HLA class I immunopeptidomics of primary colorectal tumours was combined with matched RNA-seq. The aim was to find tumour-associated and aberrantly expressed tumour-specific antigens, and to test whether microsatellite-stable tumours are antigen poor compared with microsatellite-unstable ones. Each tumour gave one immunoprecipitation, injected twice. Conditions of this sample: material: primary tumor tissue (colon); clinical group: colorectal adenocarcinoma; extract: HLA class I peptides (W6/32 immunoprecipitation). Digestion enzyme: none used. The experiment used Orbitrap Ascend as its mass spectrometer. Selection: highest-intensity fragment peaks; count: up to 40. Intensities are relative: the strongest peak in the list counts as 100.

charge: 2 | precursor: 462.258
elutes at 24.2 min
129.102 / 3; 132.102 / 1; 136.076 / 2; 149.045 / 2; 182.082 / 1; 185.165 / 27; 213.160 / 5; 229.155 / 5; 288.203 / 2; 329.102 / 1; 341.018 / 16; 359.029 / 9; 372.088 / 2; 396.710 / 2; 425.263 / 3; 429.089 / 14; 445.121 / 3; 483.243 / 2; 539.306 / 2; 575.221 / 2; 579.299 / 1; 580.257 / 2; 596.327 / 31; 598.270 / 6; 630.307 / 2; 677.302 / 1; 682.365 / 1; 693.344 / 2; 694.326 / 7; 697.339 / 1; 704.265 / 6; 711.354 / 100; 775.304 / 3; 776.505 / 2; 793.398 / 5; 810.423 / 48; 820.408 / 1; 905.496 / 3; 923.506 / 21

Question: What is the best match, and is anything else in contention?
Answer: IVDGNHRL
Posterior probability: 99%

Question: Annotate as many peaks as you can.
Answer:
711.354,y6+
810.423,y7+
596.327,y5+
185.165,a2+
923.506,p+
694.326,y6-NH3+
213.160,b2+
793.398,y7-NH3+
425.263,y3+
288.203,y2+
693.344,y6-H2O+
396.710,b7++
539.306,y4+
579.299,y5-NH3+
132.102,y1+

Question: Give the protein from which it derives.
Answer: Spectrin beta chain, erythrocytic (SPTB, P11277), residues 138 to 145; the same sequence is also encoded elsewhere (other genes: 3).

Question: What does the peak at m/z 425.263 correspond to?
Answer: m/z 425.263 represents y3+, namely the last 3 residues (HRL), charge 1+.

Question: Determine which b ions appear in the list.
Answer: b2 and b7.